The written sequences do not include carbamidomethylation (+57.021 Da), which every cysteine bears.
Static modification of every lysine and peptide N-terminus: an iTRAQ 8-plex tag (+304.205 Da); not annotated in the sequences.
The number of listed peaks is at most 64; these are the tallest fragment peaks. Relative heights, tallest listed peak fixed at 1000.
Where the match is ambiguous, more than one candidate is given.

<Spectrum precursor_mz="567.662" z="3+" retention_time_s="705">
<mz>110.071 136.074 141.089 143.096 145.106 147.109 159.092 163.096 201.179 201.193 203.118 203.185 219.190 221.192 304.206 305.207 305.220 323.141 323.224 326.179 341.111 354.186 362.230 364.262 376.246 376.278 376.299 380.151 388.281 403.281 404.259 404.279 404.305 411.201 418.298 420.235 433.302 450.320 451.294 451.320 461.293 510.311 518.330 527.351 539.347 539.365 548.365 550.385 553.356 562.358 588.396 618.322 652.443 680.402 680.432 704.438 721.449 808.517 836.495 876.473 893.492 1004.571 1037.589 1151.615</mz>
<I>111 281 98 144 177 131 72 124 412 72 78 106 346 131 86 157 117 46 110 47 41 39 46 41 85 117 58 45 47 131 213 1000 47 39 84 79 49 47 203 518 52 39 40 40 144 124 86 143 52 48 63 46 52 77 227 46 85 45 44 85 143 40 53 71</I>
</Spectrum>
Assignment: VYIQGDGNVK (almost certain, 99%)
Modifications: only the fixed ones
Elemental formula: C62[13C]14H125N19[15N]2O22
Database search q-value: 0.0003
Neutral mass: 1699.964 Da
Order not shown by the fragments: Y2-I3, G5-D6, G7-N8
Annotation: 136.074 = imm. Y, 404.279 = b(1), 451.320 = y(1), 539.347 = a(2), 550.385 = y(2), 652.443 = a(3), 680.432 = b(3), 704.438 = y(4)-NH3, 721.449 = y(4), 876.473 = y(6)-NH3, 893.492 = y(6), 1151.615 = b(8)

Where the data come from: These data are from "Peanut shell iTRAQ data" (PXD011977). Material from Arachis hypogaea was analysed. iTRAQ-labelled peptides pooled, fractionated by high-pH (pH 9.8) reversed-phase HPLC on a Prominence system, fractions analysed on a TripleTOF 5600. Experimental condition: run type: fraction series; material: shell; extract: high-pH reversed-phase peptide fraction; itraq channels: mixed treatment conditions. The protease used was trypsin. Run on TripleTOF 5600.